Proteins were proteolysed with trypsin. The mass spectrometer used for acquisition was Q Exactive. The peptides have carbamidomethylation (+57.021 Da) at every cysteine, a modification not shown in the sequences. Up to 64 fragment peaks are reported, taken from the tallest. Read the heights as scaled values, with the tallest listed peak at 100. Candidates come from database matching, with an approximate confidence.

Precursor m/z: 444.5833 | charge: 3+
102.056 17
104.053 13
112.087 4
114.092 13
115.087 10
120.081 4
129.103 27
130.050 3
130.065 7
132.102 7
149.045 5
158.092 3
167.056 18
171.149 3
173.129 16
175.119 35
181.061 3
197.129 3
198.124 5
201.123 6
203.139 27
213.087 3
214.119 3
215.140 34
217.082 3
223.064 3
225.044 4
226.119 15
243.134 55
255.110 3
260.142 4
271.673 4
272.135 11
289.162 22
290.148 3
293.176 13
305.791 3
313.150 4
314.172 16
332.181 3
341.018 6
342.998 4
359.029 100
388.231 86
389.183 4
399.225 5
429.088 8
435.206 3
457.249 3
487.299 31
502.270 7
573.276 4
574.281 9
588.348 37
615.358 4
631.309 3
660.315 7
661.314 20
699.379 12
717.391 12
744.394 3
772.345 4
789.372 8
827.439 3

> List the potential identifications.
MKELLETVVNR (confidence 99%)

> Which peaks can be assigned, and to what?
y1 +R	175.119
y2 +N	289.162
y3 +V	388.231
y4 +V	487.299
y5 +T	588.348
y6 +E	717.391
b2 +MK	260.142
b3 +E	389.183
b4 +L	502.270
b5 +L	615.358
b6 +E	744.394
y1-NH3	158.092
y2-NH3	272.135
y6-H2O	699.379
b7-H2O	827.439
immonium E	102.056
immonium M	104.053
immonium R-NH3	112.087

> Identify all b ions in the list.
b2, b3, b4, b5 and b6.